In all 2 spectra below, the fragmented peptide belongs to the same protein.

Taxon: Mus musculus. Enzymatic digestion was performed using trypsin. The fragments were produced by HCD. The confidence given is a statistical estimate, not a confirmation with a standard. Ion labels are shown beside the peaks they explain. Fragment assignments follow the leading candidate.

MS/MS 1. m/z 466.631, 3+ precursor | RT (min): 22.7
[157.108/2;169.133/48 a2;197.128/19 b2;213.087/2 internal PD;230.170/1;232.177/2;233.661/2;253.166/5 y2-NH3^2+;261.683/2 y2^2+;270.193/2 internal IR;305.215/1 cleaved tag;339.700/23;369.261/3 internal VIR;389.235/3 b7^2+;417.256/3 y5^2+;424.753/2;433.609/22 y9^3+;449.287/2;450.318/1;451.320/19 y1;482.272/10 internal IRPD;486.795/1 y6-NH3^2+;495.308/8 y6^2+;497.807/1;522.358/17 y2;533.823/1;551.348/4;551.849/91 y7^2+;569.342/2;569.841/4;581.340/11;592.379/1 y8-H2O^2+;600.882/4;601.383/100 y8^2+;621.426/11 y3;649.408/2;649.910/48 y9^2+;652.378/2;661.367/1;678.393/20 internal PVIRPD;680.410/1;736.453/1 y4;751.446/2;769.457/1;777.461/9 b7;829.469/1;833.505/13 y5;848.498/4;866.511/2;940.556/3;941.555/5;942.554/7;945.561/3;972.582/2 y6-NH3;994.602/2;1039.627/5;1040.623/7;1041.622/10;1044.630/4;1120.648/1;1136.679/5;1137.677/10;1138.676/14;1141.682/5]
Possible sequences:
  VPVIRPDVAK(+304.21) (0.99)

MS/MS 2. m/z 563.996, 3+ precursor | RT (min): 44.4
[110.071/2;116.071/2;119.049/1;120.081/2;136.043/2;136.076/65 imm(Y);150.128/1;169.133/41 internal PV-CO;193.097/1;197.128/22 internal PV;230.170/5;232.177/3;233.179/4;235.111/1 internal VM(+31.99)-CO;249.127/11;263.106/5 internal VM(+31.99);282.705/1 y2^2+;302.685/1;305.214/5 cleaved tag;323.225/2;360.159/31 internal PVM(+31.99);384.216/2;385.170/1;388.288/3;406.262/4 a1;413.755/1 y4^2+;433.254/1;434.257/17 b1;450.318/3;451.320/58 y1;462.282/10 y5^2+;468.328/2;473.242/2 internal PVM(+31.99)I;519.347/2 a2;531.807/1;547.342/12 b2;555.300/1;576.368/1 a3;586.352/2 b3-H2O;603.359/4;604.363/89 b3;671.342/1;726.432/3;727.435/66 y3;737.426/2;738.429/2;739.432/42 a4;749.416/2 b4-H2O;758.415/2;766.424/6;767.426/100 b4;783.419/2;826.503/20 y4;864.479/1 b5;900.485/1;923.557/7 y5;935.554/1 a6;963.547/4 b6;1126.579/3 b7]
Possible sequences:
  (+304.21)-EIGYPVM(+31.99)IK(+304.21) (0.90)

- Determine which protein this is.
  Propionyl-CoA carboxylase alpha chain, mitochondrial (Pcca, Q91ZA3).

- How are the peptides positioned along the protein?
  EIGYPVMIK (207-215), VPVIRPDVAK (545-554).

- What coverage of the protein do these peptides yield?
  Sequence coverage: 19/724 residues, 3%.